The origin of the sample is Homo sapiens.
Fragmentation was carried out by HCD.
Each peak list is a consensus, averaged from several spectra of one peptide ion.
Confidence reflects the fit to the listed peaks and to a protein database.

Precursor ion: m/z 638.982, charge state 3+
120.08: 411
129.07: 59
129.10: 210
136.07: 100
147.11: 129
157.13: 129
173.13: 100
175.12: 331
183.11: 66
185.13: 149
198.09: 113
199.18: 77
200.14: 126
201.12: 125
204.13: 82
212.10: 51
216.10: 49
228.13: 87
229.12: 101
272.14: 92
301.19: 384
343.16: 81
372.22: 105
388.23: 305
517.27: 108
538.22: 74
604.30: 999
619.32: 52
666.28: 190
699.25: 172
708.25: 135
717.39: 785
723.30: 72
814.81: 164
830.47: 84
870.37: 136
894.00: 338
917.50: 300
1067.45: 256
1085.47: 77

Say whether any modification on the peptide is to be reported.
Negative.

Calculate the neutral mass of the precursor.
(m/z − 1.00728) × 3 = 1913.924 Da.

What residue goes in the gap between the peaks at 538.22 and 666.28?
The residue mass of glutamine (Q) is 128.06, which matches the gap of 128.06.

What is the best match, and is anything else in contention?
  DGDIHQGFQSLLSEVNR [99%]

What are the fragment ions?
imm F 120.08, int SL-CO 173.13, y(1) 175.12, int SL-H2O 183.11, int QS-H2O 198.09, int SL 201.12, int QS 216.10, int DI 229.12, y(2)-NH3 272.14, int EVN 343.16, y(3) 388.23, y(4) 517.27, b(5) 538.22, y(5) 604.30, b(6) 666.28, y(6) 717.39, b(7) 723.30, y(7) 830.47, b(8) 870.37, y(8) 917.50, b(10)-H2O 1067.45, b(10) 1085.47

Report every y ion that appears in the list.
y1, y3, y4, y5, y6, y7 and y8.